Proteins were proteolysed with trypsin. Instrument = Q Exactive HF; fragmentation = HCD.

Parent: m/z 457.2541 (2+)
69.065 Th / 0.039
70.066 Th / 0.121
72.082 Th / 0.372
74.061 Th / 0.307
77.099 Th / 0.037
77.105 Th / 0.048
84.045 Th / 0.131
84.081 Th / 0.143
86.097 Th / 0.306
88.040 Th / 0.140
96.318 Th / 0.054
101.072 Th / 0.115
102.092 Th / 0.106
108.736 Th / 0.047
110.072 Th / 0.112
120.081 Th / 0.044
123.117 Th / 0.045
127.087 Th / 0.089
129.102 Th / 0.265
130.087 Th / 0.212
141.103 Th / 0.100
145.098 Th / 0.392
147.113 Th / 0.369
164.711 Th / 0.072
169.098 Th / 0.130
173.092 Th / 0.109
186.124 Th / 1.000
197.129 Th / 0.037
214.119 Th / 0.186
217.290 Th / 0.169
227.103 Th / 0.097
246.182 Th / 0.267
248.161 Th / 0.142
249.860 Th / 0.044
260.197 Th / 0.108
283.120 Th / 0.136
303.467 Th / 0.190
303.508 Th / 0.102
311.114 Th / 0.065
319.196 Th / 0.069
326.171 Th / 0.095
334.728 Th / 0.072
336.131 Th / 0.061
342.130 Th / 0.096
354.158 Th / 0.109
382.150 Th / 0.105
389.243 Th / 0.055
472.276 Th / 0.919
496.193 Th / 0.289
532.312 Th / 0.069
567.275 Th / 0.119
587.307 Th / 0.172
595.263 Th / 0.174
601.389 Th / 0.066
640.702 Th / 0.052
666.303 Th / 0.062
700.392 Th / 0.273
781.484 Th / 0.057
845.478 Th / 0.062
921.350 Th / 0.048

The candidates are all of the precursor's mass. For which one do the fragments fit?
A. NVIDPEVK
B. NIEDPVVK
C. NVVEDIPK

A

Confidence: 99%
Fragment matches:
y1: 147.113
y2: 246.182
y4: 472.276
y5: 587.307
y6: 700.392
b2: 214.119
y1-18: 129.102
y1-17: 130.087
a2: 186.124
int(PE): 227.103
int(IDP): 326.171
int(DPE): 342.130
imm. P: 70.066
imm. V: 72.082
imm. E-18: 84.045
imm. K-17: 84.081
imm. L/I: 86.097
imm. D: 88.040